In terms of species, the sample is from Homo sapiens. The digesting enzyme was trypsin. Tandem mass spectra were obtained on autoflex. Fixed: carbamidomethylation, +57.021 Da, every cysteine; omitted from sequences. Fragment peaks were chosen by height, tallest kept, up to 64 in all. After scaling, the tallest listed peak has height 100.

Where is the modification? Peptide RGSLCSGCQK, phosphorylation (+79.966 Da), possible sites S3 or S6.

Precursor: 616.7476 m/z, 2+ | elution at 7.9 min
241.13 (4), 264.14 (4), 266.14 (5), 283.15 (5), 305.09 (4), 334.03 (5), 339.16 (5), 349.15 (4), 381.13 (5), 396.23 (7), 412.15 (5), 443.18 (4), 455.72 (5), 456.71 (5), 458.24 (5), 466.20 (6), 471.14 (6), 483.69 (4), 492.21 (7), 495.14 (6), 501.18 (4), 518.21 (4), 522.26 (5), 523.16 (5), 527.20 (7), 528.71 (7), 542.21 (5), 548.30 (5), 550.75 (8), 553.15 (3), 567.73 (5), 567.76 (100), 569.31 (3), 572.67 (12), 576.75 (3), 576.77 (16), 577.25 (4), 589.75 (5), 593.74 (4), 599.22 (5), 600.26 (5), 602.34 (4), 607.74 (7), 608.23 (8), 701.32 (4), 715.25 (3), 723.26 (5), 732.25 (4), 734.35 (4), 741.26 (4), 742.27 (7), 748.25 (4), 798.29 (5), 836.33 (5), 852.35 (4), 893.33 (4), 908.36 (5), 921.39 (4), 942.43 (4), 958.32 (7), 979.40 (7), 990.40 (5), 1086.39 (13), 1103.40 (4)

The observation of b3 at 381.13 and y7 at 852.35 is consistent with S3 and inconsistent with S6. S3 carries the modification: RGS[Phospho]LCSGCQK.

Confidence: 0.99
Annotated peaks:
567.76  prec-H3PO4++
1086.39  b9
608.23  prec-NH3++
607.74  prec-H2O++
958.32  b8
492.21  y4
396.23  b4-H3PO4
283.15  b3-H3PO4
381.13  b3
723.26  b6-H2O
798.29  b7
921.39  y8-H3PO4
852.35  y7
305.09  int(CSG)
501.18  y8-H2O++
741.26  b6